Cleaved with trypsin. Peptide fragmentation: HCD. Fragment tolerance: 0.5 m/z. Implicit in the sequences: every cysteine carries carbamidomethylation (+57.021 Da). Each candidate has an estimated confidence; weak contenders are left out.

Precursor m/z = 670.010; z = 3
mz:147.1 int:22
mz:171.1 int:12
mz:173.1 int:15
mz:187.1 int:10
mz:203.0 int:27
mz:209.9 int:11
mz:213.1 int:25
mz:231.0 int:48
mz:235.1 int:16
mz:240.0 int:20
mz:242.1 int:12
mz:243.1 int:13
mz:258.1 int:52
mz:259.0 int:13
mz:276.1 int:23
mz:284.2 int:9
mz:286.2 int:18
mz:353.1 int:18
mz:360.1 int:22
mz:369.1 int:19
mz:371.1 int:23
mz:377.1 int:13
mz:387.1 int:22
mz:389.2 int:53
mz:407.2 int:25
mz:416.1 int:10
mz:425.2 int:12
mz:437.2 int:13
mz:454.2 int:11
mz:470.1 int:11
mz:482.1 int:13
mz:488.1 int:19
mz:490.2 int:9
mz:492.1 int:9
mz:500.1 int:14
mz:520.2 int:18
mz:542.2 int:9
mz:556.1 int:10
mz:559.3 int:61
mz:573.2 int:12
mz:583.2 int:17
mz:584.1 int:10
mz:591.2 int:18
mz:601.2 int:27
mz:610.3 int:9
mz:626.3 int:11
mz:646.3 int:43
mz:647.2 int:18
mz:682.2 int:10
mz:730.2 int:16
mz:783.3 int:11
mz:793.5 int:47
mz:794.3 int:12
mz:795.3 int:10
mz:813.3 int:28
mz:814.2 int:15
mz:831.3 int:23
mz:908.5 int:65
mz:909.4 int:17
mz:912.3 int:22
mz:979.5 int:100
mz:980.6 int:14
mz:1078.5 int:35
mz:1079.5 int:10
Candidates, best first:
1. TEEQLETVVADFSGLLEK	99%
Modified residues: none | Bonds covered: 15 of 17 | Specificity: one end was not made by the enzyme
Annotated peaks: 147.1 is y1; 276.1 is y2; 389.2 is y3; 559.3 is y5; 646.3 is y6; 793.5 is y7; 908.5 is y8; 979.5 is y9; 490.2 is y9++; 1078.5 is y10; 231.0 is b2; 360.1 is b3; 488.1 is b4; 601.2 is b5; 730.2 is b6; 831.3 is b7; 258.1 is y2-H2O; 213.1 is b2-H2O; 470.1 is b4-H2O; 813.3 is b7-H2O; 912.3 is b8-H2O; 203.0 is a2; 647.2 is y6 13C; 794.3 is y7 13C; 814.2 is b7-H2O 13C; 909.4 is y8 13C; 980.6 is y9 13C; 1079.5 is y10 13C